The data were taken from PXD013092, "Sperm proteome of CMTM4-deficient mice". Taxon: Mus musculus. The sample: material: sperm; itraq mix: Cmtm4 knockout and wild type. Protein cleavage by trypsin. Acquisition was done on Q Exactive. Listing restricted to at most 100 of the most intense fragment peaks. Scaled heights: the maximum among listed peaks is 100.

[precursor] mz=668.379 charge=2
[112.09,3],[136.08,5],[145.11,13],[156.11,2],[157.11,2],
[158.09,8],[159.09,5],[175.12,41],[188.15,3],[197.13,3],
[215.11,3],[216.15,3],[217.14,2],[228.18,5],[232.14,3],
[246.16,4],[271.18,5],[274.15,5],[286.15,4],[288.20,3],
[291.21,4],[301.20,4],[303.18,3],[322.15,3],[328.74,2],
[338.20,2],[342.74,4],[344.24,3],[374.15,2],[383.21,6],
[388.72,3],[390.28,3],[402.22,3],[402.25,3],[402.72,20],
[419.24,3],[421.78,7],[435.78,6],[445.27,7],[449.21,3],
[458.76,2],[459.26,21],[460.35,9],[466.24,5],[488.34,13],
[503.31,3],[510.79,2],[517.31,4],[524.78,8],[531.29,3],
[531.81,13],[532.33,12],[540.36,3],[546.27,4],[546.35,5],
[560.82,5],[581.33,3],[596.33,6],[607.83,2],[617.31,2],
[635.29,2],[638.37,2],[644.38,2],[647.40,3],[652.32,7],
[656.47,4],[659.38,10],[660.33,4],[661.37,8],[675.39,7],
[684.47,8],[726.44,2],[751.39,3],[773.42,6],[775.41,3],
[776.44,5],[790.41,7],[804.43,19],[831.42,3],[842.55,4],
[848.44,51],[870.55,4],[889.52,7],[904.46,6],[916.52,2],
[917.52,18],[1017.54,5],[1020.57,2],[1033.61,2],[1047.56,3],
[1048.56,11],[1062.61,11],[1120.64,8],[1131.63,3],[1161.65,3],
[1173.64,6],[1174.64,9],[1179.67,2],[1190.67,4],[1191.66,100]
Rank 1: (+144.10)-EK(+144.10)EELMLR (very high, 99%)
PTMs: an iTRAQ 4-plex tag on the N-terminus and an iTRAQ 4-plex tag on K2
Molecular formula: C52[13C]6H102N14[15N]2O17S
Calculated mass: 1334.7472 Da
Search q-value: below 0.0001
Protein: Ezrin (Ezr, P26040)
Neutral mass: 1334.743 Da
Residues whose order the peaks leave open: none
Ions assigned: {"R-NH3 immonium": 112.09, "tag ion": 145.11, "y1-H2O": 157.11, "y1-NH3": 158.09, "y1": 175.12, "a1": 246.16, "y2-NH3": 271.18, "b1": 274.15, "y2": 288.20, "y3-NH3": 402.22, "b4++": 402.72, "y3": 419.24, "b5++": 459.26, "b6++": 524.78, "int(K(+144.10)EE)": 531.29, "y7++": 531.81, "y4": 532.33, "b2": 546.35, "b7++": 581.33, "int(K(+144.10)EEL)": 644.38, "a3": 647.40, "p-H2O++": 659.38, "y5": 661.37, "b3": 675.39, "a4": 776.44, "y6": 790.41, "b4": 804.43, "a5": 889.52, "b5": 917.52, "a6": 1020.57, "b6": 1048.56, "y7": 1062.61, "b7": 1161.65}